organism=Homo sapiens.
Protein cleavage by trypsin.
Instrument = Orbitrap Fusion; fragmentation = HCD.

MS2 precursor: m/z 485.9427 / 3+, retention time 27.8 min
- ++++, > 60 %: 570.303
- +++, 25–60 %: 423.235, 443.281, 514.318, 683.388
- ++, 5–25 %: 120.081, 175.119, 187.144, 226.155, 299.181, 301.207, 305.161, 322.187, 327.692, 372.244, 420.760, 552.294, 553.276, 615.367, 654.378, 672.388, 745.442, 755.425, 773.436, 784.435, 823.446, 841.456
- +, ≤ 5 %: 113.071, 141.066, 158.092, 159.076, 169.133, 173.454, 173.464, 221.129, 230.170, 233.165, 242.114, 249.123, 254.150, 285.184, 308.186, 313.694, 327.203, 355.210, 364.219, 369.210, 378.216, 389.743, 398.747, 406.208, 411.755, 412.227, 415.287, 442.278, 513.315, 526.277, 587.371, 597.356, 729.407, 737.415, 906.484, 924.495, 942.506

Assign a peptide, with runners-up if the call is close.
(tmt)-AAAATGTIFTFR - confident, 99%

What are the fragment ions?
570.30,y4
514.32,b4
443.28,b3
423.24,y3
683.39,y5
755.43,b7-H2O
672.39,b6
773.44,b7
615.37,b5
372.24,b2
841.46,y7
823.45,y7-H2O
120.08,Imm-F
175.12,y1
784.44,y6
305.16,y2-NH3
322.19,y2
552.29,y4-H2O
301.21,b1
654.38,b6-H2O
553.28,y4-NH3
745.44,a7
924.50,y8-H2O
221.13,internal FT-CO
415.29,a3
249.12,internal FT
406.21,y3-NH3
412.23,y7-H2O^2+
230.17,tag ion
942.51,y8
597.36,b5-H2O
158.09,y1-NH3
159.08,internal TG
587.37,a5
141.07,internal TG-H2O

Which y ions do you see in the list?
y1, y2, y3, y4, y5, y6, y7 and y8.

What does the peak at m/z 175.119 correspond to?
What appears at m/z 175.119 is y1, namely the last residue (R), charge 1+.

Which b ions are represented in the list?
b1, b2, b3, b4, b5, b6 and b7.